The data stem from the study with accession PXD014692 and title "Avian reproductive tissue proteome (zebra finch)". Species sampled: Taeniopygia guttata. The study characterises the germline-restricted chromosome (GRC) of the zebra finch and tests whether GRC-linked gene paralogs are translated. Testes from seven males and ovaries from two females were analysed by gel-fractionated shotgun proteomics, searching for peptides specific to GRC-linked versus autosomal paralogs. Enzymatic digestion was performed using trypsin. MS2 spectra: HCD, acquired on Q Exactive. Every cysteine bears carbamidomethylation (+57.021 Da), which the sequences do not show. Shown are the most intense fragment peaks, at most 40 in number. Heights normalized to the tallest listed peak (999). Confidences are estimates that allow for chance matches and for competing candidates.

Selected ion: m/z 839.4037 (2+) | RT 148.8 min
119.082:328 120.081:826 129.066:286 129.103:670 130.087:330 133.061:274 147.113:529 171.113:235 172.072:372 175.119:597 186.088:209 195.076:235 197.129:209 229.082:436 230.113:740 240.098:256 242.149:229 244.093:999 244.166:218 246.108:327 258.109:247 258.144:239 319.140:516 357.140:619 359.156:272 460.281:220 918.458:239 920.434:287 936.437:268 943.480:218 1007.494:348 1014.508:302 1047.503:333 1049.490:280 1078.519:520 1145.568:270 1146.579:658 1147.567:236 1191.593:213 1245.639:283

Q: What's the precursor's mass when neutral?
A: From (m/z − 1.00728) × 2 we get 1676.793 Da.

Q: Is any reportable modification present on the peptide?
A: Yes, it has oxidation on M9.

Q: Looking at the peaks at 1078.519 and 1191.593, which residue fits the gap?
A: Here the gap is 113.074, a match for leucine or isoleucine (L/I) with its residue mass of 113.084.

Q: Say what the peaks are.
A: 175.119 [y1+ +R], 460.281 [y4+ +LTA], 936.437 [y8+], 1007.494 [y9+ +A], 1078.519 [y10+ +A], 1191.593 [y11+ +L], 230.113 [b2+ +TQ], 359.156 [b3+ +E], 943.480 [y9-CH4SO+]

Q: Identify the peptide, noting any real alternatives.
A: TQEQLAAEM[+15.9949]AELTAR
Chance of being right: 0.90